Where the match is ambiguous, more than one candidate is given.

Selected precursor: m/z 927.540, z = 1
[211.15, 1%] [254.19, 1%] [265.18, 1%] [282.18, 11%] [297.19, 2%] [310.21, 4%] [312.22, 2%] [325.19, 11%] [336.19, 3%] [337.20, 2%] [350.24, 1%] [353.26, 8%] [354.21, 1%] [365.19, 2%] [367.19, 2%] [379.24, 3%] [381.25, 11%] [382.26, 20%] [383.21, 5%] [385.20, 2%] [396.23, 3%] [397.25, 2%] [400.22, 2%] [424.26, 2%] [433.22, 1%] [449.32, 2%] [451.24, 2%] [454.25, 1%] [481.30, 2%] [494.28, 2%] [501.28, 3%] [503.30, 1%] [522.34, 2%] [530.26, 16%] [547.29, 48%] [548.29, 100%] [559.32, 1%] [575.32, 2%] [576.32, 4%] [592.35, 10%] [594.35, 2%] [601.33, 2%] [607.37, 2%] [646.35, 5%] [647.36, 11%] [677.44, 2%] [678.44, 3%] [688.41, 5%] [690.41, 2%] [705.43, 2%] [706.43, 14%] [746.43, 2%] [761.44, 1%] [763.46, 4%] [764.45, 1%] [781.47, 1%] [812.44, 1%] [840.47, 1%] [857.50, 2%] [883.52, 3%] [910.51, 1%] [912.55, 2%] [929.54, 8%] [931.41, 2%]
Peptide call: APIVPNLGF (99%)
Theoretical neutral mass: 926.5226 Da; Share of listed intensity explained: 37%; From protein: Pancreatic triacylglycerol lipase (PNLIP, P16233)
Assignments:
547.29 y5+
530.26 y5-NH3+
282.18 b3+
381.25 b4+
325.19 internal PNL
592.35 b6+
353.26 a4+
688.41 b7-NH3+
646.35 y6+
310.21 internal PIV
336.19 y3+
705.43 b7+
677.44 a7+
575.32 b6-NH3+
254.19 a3+
910.51 precursor-NH3+

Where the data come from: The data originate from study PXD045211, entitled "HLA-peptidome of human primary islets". Sample: Homo sapiens. The sample: material: pancreatic islets; clinical group: non-diabetic donor; treatment: none (untreated); extract: HLA class I-bound peptides (W6/32 immunoprecipitation). Keep in mind that nobody digested this sample with a protease before measuring it. Data were collected on timsTOF SCP.